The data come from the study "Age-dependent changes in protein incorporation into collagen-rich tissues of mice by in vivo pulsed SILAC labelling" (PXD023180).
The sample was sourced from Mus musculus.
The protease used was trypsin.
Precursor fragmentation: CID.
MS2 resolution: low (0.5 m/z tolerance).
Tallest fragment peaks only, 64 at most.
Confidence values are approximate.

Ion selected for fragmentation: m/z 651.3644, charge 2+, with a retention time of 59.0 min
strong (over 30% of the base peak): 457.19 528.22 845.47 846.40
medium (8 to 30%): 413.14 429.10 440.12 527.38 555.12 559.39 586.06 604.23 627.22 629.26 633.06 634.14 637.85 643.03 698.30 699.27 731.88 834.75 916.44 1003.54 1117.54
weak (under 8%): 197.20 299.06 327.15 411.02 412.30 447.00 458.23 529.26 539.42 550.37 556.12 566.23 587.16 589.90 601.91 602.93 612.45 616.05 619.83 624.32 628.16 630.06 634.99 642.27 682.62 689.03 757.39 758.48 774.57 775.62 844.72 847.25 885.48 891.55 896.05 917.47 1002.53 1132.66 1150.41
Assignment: LANSAFAVDLFK[Label:13C(6)], 99%
Modified residues: a heavy SILAC label on K12 | Elemental formula: C55[13C]6H94N14O17 | Calculated monoisotopic mass: 1300.7123 Da | Precursor error: +1.5 ppm | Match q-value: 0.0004 | Source protein: Serpin B5 (Serpinb5, P70124) | Position in protein: 6-17 | Organism: Mus musculus | Observed mass: 1300.714 Da | Residues the ladder does not order: L1-A2, F11-K12
Peak labels: 299.06 [b3] | 413.14 [y3] | 429.10 [a5] | 440.12 [b5-NH3] | 457.19 [b5] | 458.23 [b5+i] | 528.22 [y4] | 529.26 [y4+i] | 559.39 [y10^2] | 604.23 [b6] | 627.22 [y5] | 628.16 [y5+i] | 642.27 [prec-H2O^2] | 698.30 [y6] | 699.27 [y6+i] | 757.39 [b8-NH3] | 845.47 [y7] | 846.40 [y7+i] | 916.44 [y8] | 917.47 [y8+i] | 1002.53 [b10] | 1003.54 [y9] | 1117.54 [y10]